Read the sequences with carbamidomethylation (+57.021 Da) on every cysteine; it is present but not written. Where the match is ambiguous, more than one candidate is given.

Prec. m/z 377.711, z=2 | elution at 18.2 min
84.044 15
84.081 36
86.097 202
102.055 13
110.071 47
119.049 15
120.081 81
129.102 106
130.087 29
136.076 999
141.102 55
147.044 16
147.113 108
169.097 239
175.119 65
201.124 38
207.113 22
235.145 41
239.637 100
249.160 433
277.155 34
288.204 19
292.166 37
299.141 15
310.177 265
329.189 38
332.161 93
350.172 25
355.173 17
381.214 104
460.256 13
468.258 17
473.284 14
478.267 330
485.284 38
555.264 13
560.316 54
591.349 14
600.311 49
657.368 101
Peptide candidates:
1) PPSQAVR | 0.65
Observed mass: 753.407 Da
Peaks accounted for: 84.044 Q-NH3 immonium; 175.119 y(1); 329.189 y(6)++; 473.284 y(4); 560.316 y(5); 657.368 y(6)

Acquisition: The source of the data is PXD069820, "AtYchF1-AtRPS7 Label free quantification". The sample analysed here came from Arabidopsis thaliana. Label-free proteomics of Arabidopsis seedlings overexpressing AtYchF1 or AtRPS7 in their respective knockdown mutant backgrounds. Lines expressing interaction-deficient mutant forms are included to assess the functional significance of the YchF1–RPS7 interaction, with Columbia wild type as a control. Total protein from 11-day-old whole seedlings, chloroform-methanol precipitation, urea lysis, DTT/iodoacetamide, overnight tryptic digestion, C18 desalting; label-free LC-MS/MS on an Orbitrap Fusion Lumos. The sample: material: whole seedlings; time: 11 days old. The digest was prepared with trypsin. Recorded with HCD fragmentation (instrument: Orbitrap Fusion Lumos).